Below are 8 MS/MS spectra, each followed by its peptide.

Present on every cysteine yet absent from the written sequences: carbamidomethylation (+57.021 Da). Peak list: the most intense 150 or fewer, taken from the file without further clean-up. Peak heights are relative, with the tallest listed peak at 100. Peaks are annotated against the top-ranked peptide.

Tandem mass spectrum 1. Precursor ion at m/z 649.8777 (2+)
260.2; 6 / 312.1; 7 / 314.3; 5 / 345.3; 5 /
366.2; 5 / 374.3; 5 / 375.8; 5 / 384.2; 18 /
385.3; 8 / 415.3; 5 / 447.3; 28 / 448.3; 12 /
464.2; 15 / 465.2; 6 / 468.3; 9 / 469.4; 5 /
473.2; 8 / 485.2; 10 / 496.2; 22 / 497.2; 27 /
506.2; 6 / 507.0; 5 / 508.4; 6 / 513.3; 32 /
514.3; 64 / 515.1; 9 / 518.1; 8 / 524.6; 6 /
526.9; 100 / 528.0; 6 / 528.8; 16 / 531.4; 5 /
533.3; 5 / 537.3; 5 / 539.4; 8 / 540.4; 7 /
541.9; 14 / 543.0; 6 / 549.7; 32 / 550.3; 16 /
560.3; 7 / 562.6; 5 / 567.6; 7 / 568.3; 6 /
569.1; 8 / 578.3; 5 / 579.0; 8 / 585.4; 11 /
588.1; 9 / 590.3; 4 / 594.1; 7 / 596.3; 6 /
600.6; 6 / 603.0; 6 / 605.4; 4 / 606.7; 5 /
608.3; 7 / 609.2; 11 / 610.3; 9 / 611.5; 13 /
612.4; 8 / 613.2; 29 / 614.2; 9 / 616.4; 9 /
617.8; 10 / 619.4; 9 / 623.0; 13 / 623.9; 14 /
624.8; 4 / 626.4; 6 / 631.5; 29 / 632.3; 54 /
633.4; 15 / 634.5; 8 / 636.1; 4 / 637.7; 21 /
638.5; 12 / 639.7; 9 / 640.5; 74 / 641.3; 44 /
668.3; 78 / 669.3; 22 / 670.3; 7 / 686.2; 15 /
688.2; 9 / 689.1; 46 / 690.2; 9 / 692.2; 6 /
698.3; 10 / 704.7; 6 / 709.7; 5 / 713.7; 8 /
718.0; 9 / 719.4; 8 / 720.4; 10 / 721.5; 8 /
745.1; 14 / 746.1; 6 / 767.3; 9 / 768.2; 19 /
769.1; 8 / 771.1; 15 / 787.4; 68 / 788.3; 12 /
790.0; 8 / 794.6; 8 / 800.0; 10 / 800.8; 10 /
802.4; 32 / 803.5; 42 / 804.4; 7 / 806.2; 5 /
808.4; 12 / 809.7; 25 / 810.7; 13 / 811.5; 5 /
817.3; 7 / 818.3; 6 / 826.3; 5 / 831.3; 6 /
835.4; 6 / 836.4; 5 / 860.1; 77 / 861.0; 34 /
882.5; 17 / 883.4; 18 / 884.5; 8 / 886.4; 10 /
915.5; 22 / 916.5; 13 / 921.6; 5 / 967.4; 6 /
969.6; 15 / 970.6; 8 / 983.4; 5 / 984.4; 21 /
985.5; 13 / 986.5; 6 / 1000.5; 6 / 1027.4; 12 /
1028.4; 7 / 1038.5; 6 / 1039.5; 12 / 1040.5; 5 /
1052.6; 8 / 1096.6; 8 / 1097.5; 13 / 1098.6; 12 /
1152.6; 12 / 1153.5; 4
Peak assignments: y2 = 260.2, b3-H2O = 366.2, b3 = 384.2, y4 = 473.2, b4 = 497.2, y9++ = 526.9, y5 = 588.1, precursor-H2O++ = 640.5, y6 = 689.1, y6 isotope = 690.2, y7 = 802.4, b7-H2O = 808.4, b7 = 826.3, y8 = 915.5, y8 isotope = 916.5, b9 = 1039.5, b9 isotope = 1040.5, y9 = 1052.6, b10 = 1152.6, b10 isotope = 1153.5
Proposed sequence: FVHLLTDNVLK
Confidence: 0.99
PTMs: none | Elemental formula: C61H99N15O16 | Bonds covered: 8 of 10

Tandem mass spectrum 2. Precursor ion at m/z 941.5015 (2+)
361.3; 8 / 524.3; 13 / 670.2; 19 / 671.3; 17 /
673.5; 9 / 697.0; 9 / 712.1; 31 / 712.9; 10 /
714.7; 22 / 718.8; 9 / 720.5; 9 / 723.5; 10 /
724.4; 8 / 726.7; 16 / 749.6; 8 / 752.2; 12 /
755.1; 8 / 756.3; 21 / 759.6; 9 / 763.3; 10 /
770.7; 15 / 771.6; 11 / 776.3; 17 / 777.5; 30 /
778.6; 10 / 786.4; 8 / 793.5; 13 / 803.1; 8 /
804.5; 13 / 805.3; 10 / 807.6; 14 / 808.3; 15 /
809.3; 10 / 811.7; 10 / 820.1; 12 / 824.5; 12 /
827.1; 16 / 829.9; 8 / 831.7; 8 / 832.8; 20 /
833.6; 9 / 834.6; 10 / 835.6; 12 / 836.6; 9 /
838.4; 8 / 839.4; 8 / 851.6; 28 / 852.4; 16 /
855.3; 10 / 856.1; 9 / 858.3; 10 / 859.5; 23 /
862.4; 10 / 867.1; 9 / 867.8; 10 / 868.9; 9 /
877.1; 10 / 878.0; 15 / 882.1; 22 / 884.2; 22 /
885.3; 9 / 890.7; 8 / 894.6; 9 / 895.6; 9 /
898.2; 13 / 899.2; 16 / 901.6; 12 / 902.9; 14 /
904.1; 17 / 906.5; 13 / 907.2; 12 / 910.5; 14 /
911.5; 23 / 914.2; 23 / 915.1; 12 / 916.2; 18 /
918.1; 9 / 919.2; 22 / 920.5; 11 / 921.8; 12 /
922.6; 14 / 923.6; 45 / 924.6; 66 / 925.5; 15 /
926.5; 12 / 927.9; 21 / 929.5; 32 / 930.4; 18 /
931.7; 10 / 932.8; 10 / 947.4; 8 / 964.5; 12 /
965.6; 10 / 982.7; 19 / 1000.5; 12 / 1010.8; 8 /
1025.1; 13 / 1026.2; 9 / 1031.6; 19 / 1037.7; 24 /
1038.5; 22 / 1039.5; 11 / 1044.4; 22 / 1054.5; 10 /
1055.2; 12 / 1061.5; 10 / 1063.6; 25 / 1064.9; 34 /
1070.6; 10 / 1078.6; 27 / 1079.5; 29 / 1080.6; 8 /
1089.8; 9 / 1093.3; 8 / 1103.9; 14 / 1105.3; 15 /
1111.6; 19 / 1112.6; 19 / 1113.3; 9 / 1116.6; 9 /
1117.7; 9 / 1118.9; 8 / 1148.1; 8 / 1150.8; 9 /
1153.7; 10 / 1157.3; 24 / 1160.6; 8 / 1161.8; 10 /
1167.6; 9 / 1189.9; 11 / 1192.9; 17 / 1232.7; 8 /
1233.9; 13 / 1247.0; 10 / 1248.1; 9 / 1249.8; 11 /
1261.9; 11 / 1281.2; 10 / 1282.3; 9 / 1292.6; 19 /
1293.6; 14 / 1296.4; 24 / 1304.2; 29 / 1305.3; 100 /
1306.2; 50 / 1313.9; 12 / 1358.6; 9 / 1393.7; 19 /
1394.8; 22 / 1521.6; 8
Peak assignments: y3 = 361.3, y4 = 524.3, y6 = 723.5, b7-H2O = 786.4, b7 = 804.5, y7 = 851.6, y7 isotope = 852.4, y8 = 964.5, b9 = 1031.6, y9 = 1078.6, y11 = 1292.6, y11 isotope = 1293.6, b12 = 1358.6, y12 = 1393.7, b13 = 1521.6
Proposed sequence: DPYITTLNLQQAYTLK
Confidence: 0.90
PTMs: none | Elemental formula: C86H136N20O27 | Bonds covered: 8 of 15

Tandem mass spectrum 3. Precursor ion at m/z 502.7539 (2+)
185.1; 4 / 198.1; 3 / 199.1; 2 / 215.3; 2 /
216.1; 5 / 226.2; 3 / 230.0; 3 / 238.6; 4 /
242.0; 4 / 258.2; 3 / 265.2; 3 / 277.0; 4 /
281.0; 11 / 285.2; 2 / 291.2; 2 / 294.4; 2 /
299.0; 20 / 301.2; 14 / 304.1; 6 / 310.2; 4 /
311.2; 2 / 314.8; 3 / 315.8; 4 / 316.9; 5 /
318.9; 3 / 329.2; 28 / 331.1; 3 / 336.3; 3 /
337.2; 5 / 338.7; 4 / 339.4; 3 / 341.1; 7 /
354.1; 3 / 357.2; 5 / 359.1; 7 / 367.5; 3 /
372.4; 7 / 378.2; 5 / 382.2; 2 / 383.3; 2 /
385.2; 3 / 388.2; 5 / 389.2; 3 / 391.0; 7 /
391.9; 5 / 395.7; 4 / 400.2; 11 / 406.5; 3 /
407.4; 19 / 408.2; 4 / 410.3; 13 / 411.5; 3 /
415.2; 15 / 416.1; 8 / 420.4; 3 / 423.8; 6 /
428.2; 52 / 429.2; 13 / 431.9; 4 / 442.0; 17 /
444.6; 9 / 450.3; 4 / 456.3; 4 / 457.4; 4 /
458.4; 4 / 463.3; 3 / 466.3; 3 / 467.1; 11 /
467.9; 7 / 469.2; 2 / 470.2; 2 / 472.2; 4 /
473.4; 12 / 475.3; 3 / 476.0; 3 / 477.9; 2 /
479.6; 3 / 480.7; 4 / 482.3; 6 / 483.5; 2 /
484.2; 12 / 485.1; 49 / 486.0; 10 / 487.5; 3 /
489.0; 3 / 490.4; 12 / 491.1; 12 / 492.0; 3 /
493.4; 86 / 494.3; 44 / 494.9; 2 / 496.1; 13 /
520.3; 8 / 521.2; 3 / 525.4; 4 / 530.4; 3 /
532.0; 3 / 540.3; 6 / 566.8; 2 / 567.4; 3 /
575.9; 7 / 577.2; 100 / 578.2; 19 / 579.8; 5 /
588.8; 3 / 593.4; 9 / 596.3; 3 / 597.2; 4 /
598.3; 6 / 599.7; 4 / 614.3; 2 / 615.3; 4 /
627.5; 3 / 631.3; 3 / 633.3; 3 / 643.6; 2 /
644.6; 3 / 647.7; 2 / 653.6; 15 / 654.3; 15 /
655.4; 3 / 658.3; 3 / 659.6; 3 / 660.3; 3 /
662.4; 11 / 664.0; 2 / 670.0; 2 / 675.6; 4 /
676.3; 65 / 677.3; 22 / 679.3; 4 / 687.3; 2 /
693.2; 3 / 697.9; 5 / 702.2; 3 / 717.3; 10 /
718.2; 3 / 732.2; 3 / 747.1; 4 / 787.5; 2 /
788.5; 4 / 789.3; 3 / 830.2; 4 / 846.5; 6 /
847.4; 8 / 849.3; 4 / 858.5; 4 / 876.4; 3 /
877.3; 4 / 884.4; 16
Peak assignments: b3 = 216.1, a4 = 301.2, y2 = 304.1, b4 = 329.2, b5-H2O = 410.3, b5-H2O isotope = 411.5, b5 = 428.2, b5 isotope = 429.2, b6-H2O or y9++ = 467.1, b6 = 485.1, b6 isotope = 486.0, precursor-H2O++ = 493.4, y4 = 520.3, y4 isotope = 521.2, y5 = 577.2, y5 isotope = 578.2, b7 = 614.3, y6 = 676.3, y6 isotope = 677.3
Proposed sequence: ASGLVGESER
Confidence: 0.99
PTMs: none | Elemental formula: C40H69N13O17 | Bonds covered: 6 of 9

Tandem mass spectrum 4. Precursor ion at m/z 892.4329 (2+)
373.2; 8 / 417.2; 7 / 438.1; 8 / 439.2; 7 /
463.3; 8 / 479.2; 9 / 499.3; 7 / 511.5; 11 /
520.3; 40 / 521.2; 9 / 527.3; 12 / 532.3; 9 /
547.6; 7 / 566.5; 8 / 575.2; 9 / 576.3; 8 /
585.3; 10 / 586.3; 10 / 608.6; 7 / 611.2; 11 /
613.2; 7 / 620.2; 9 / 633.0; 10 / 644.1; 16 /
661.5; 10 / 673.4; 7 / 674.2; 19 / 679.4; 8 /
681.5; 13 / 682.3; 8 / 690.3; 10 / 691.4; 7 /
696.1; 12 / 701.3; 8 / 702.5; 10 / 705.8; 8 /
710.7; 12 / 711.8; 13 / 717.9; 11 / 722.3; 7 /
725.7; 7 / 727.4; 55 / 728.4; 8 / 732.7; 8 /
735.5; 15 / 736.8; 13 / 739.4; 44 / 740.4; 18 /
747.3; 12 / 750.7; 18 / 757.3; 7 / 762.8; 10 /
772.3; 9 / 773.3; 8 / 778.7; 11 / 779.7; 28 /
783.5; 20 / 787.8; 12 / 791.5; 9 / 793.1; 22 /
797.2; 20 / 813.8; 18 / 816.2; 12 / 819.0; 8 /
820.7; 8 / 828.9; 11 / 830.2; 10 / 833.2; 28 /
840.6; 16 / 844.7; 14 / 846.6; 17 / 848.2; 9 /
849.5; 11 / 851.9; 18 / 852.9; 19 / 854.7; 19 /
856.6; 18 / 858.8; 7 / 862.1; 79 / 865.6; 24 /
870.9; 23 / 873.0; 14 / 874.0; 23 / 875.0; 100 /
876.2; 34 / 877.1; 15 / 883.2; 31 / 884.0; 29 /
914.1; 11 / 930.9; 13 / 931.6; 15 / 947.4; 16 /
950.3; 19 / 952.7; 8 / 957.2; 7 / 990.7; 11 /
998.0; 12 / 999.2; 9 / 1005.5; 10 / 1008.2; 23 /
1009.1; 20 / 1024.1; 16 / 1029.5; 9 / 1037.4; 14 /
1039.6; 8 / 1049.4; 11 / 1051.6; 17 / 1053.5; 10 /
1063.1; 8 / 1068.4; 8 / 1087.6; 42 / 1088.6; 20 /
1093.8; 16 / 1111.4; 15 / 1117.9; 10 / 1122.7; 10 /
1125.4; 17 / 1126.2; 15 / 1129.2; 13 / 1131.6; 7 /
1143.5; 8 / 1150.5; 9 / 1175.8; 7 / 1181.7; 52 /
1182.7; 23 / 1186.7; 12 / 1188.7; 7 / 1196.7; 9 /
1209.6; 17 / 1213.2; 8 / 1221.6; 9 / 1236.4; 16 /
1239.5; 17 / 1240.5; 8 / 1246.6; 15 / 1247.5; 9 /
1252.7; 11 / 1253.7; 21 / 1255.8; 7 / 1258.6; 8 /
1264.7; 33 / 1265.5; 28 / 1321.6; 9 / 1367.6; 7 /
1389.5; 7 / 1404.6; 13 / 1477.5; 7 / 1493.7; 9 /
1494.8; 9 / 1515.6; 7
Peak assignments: b4 = 417.2, y5 = 463.3, y6 = 520.3, y6 isotope = 521.2, b5 = 532.3, b6-H2O = 585.3, y8-NH3 = 673.4, y8 = 690.3, b8 = 747.3, precursor-H2O++ = 883.2, b10 = 947.4, y11 = 1037.4, y13 = 1181.7, y13 isotope = 1182.7, b13-H2O = 1246.6, b13-H2O isotope = 1247.5, y14 = 1252.7, b13 = 1264.7, b13 isotope = 1265.5, b14 = 1321.6, y15 = 1367.6, b16 = 1493.7, b16 isotope = 1494.8
Proposed sequence: AIMTDAGSSLM(+15.99)GIGTASGK
Confidence: 0.99
PTMs: oxidation on M11 | Elemental formula: C72H126N20O28S2 | Bonds covered: 9 of 18

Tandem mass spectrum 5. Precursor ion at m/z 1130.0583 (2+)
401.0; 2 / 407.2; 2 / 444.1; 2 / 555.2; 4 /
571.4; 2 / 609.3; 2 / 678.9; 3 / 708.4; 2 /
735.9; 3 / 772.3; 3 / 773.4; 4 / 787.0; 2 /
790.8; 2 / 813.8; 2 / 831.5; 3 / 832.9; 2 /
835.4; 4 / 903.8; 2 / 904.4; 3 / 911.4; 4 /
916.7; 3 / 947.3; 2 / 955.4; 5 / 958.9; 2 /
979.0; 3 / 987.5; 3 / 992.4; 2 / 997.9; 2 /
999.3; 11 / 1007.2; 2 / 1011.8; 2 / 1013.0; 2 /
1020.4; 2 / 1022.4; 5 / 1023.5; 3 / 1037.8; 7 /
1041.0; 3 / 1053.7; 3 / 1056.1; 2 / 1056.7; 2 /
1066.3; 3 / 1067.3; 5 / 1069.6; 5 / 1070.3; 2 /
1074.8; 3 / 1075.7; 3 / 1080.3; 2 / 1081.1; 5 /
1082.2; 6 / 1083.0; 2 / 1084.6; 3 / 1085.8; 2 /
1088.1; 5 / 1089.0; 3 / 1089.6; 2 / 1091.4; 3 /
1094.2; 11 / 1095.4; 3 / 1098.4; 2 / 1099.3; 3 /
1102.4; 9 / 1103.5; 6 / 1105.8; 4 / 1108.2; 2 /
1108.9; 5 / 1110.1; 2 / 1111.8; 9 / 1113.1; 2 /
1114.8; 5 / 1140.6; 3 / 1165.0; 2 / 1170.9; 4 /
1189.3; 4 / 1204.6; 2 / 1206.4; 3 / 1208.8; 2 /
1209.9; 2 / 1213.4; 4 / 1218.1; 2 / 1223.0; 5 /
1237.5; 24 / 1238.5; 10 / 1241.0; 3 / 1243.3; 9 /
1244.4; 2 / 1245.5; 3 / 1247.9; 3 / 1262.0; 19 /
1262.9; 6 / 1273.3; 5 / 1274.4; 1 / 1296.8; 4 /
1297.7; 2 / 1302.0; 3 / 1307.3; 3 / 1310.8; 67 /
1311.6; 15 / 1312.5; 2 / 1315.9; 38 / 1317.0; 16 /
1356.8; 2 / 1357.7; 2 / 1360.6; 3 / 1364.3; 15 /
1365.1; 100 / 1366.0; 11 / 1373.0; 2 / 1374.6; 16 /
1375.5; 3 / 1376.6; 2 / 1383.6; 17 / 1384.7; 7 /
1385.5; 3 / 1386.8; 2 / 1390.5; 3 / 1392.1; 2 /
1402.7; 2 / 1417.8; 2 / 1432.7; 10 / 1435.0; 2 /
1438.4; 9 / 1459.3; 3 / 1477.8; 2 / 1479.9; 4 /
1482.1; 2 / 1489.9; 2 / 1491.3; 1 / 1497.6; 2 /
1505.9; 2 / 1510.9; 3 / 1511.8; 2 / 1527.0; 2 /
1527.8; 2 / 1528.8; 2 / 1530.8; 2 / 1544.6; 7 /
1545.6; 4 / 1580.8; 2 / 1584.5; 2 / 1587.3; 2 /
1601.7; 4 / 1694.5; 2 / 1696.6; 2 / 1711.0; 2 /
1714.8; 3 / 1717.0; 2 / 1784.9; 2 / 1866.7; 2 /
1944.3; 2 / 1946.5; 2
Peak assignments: y3 = 407.2, b8 = 772.3, y7 = 911.4, b10 = 1022.4, b10 isotope = 1023.5, b11-NH3 = 1102.4, b11-NH3 isotope = 1103.5, y10 = 1140.6, y11 = 1237.5, y11 isotope = 1238.5, y12 = 1374.6, y12 isotope = 1375.5, b15 = 1477.8, y14 = 1544.6, y14 isotope = 1545.6
Proposed sequence: AQLDSTVGIHPSAAEEFVTMR
Confidence: 0.90
PTMs: none | Elemental formula: C97H155N27O33S | Bonds covered: 8 of 20

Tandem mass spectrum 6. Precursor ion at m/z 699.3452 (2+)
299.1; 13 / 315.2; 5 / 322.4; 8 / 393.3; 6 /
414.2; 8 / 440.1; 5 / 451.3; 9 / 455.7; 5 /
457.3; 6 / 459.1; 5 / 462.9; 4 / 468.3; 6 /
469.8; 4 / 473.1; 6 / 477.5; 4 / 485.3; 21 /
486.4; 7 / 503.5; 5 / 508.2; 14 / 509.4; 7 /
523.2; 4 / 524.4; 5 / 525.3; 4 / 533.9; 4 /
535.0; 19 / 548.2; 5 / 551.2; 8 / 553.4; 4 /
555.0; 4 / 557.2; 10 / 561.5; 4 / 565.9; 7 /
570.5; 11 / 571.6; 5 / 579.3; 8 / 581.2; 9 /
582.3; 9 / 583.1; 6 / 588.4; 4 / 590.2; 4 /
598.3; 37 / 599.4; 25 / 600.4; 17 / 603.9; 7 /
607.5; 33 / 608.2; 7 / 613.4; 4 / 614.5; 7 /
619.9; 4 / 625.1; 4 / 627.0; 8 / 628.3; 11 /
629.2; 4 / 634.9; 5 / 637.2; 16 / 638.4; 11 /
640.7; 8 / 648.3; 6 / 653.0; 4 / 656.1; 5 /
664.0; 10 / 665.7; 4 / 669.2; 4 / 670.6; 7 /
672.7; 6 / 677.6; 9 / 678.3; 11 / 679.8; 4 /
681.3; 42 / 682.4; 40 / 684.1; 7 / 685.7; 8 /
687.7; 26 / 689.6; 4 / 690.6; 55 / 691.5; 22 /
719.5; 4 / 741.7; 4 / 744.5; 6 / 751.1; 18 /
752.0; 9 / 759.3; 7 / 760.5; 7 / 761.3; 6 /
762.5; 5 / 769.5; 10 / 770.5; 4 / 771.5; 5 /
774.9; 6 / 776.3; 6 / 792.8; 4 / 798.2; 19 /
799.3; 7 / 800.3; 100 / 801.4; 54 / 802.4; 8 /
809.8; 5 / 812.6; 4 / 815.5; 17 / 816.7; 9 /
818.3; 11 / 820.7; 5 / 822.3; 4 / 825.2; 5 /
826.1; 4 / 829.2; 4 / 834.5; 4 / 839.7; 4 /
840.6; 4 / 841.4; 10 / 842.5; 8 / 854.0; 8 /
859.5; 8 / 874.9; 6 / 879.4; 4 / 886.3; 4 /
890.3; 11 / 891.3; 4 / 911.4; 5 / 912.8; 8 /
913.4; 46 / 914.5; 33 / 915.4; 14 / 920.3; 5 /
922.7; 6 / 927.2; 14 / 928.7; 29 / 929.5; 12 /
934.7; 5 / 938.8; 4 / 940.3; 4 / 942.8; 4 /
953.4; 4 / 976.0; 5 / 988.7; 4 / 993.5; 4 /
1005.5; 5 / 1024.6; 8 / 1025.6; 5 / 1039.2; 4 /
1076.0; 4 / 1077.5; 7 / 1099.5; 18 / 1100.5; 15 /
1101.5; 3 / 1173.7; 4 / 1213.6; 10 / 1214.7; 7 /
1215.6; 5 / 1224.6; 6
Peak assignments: b3 = 299.1, y3 = 393.3, b4-NH3 = 468.3, b4 = 485.3, b4 isotope = 486.4, y4 = 508.2, b5-NH3 = 581.2, b5 = 598.3, y9++ = 607.5, y5 = 637.2, y10++ = 664.0, precursor-H2O++ = 690.6, y6 = 800.3, y6 isotope = 801.4, y7 = 913.4, y7 isotope = 914.5, b8 = 1005.5, y8 = 1099.5, y8 isotope = 1100.5, y9 = 1213.6, y9 isotope = 1214.7
Proposed sequence: ALNWIYEDAFR
Confidence: 0.99
PTMs: none | Elemental formula: C66H92N16O18 | Bonds covered: 8 of 10

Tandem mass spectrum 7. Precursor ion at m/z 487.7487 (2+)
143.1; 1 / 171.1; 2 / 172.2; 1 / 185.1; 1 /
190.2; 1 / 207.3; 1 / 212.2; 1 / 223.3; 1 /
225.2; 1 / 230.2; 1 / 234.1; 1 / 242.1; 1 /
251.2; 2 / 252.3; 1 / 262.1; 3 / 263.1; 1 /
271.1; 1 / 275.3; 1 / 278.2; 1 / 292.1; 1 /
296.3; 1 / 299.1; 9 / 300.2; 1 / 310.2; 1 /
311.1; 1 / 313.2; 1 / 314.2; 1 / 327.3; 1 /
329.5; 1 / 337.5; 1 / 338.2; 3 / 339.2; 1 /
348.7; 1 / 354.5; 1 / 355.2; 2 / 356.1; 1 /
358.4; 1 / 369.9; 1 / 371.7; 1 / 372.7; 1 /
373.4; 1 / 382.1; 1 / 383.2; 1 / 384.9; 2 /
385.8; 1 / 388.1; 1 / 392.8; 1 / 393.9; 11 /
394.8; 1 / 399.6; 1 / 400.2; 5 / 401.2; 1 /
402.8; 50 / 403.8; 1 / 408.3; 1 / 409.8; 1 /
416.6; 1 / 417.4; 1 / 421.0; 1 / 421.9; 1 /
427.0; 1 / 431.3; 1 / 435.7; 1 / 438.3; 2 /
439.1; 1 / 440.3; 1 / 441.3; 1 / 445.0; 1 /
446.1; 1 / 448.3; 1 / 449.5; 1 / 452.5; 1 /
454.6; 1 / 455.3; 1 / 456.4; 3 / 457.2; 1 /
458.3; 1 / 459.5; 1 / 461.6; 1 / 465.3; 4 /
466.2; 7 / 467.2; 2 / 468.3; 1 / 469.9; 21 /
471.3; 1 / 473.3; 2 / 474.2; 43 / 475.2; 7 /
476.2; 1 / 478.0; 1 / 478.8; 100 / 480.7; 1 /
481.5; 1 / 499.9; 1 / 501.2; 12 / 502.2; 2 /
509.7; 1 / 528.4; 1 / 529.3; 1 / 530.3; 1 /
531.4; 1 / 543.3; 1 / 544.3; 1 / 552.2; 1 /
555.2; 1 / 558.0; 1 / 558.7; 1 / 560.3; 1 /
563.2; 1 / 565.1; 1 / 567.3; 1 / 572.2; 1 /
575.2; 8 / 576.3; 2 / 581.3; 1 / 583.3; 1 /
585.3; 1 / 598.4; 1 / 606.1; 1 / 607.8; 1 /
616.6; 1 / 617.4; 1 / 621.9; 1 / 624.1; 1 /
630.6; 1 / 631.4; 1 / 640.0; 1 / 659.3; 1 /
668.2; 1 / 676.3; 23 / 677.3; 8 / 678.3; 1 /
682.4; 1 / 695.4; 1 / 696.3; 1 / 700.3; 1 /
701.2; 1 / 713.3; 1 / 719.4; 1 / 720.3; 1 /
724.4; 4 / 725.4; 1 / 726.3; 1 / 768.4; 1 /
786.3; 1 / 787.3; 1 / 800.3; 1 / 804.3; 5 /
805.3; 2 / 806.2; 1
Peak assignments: y2 = 262.1, b3 = 299.1, y7-H2O++ = 393.9, b4 = 400.2, b4 isotope = 401.2, y7++ = 402.8, a5 = 473.3, y4 = 474.2, y4 isotope = 475.2, precursor-H2O++ = 478.8, b5 = 501.2, b5 isotope = 502.2, y5 = 575.2, y5 isotope = 576.3, y6 = 676.3, y6 isotope = 677.3, y7 = 804.3, y7 isotope = 805.3
Proposed sequence: GIQTTPDSR
Confidence: 0.99
PTMs: none | Elemental formula: C39H67N13O16 | Bonds covered: 5 of 8

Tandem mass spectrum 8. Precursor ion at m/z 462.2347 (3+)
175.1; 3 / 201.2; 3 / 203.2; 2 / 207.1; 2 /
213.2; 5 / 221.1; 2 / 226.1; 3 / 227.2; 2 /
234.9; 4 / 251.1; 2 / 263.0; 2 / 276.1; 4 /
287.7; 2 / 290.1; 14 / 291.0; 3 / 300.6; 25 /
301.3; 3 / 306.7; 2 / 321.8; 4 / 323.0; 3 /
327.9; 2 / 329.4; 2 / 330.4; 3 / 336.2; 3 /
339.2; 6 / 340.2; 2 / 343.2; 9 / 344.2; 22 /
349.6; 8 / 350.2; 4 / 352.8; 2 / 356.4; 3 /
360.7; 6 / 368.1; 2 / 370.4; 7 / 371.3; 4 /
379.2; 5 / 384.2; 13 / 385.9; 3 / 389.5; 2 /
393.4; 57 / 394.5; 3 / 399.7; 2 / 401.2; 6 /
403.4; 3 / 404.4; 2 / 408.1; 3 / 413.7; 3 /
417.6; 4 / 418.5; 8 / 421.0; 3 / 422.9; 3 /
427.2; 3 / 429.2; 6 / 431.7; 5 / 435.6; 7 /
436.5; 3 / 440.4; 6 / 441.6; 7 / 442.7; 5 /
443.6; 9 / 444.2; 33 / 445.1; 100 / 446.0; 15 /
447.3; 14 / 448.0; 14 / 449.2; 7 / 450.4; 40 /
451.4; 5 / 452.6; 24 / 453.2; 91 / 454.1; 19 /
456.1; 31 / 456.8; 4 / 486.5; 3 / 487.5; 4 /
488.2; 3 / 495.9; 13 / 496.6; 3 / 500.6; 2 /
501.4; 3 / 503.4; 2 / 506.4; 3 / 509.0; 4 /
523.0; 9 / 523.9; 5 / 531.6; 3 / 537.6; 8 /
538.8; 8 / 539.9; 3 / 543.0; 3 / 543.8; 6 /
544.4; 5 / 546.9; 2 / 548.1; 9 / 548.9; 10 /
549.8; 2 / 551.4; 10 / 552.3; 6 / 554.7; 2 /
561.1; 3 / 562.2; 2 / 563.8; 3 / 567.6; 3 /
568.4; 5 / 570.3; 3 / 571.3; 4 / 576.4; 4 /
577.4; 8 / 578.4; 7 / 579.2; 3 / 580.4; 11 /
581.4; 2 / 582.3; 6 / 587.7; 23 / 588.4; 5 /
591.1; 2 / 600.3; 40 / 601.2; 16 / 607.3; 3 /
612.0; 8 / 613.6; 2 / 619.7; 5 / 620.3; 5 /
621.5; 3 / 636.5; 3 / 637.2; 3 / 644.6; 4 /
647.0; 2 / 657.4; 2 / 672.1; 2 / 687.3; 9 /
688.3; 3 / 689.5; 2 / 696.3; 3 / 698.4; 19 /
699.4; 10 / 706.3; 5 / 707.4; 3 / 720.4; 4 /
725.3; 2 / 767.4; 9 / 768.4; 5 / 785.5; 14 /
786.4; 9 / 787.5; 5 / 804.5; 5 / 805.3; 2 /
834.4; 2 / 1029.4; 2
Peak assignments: y1 = 175.1, b2 = 226.1, y2 = 290.1, y4++ = 300.6, b3 = 339.2, y5++ = 344.2, b7-H2O++ = 384.2, b7++ = 393.4, y3 = 453.2, y3 isotope = 454.1, precursor-H2O+++ = 456.1, b9++ = 548.1, b5 = 551.4, y9++ = 580.4, y4 = 600.3, y4 isotope = 601.2, y5 = 687.3, y5 isotope = 688.3, b6 = 698.4, b6 isotope = 699.4, b7-H2O = 767.4, b7 = 785.5, b7 isotope = 786.4, y6 = 834.4
Proposed sequence: KPLPDFSFYDR
Confidence: 0.99
PTMs: none | Elemental formula: C66H93N15O18 | Bonds covered: 8 of 10

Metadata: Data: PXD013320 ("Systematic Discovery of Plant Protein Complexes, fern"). This sample is of Ceratopteris richardii origin. Cleaved with trypsin. The mass spectrometer used for acquisition was Orbitrap Fusion. Low-resolution MS/MS; allow 0.5 m/z on fragment masses.